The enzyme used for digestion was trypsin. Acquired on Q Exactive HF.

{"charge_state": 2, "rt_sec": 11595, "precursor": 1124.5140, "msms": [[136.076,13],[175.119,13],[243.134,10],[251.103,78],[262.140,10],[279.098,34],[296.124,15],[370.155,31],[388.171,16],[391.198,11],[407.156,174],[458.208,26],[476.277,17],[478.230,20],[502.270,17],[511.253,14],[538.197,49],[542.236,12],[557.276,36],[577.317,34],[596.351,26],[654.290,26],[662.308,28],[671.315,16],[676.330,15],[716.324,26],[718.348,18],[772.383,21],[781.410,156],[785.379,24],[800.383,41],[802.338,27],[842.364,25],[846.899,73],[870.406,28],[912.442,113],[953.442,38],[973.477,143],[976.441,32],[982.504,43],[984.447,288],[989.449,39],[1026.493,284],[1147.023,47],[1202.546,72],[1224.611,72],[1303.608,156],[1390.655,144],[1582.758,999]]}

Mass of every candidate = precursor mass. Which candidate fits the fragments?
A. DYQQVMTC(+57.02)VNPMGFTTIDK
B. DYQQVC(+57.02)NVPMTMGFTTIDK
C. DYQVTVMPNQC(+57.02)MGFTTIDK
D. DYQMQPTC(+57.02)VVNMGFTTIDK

D fits best. Matching the b and y ions to the spectrum gives 7 for A, 7 for B, 7 for C and 10 for D.

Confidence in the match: 0.99
Fragment annotation: {"imm. Y": 136.076, "a2": 251.103, "y2": 262.140, "b2": 279.098, "b3": 407.156, "MQPT internal": 458.208, "y4": 476.277, "b4": 538.197, "PTC(+57.02)VV internal": 557.276, "y5": 577.317, "PTC(+57.02)VVN internal": 671.315, "y7": 781.410, "y15-H2O²⁺": 846.899, "y8": 912.442, "y9": 1026.493, "y14": 1582.758}